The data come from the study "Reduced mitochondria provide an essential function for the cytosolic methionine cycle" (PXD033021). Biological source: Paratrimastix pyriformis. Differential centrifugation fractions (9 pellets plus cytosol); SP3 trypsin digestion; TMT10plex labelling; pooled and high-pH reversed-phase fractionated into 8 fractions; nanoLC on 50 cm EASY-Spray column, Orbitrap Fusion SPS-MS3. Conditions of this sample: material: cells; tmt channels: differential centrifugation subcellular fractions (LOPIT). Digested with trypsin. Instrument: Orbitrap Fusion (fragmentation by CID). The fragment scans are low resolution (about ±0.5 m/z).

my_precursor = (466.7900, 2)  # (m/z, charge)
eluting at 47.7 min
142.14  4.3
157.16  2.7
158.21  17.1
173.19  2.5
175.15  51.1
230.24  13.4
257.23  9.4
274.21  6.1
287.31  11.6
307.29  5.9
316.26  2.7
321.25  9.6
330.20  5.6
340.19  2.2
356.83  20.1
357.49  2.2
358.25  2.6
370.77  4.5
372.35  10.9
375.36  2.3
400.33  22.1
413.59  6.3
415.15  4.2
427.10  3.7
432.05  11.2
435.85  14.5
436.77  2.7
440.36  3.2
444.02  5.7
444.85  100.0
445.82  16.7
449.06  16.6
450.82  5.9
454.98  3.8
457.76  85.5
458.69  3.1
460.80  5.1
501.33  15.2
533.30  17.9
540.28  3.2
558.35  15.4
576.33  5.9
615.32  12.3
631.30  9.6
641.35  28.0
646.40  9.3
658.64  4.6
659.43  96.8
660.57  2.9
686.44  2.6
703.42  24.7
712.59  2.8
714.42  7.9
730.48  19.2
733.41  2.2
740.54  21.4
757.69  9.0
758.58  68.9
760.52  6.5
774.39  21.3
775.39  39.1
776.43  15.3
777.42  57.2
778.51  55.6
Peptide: [TMT6plex]-GLTGTVR, moderate or [TMT6plex]-GITGTVR, very weak
The sequence fits with Ile and with Leu.
Measured neutral mass: 931.565 Da
Ions assigned under the best match: 175.15 y1; 274.21 y2; 375.36 y3; 533.30 y5; 646.40 y6; 287.31 b1; 400.33 b2; 501.33 b3; 558.35 b4; 659.43 b5; 758.58 b6; 157.16 y1-H2O; 158.21 y1-NH3; 257.23 y2-NH3; 358.25 y3-NH3; 540.28 b4-H2O; 641.35 b5-H2O; 740.54 b6-H2O; 372.35 a2; 730.48 a6; 457.76 prec-H2O 2+; 660.57 b5 M+1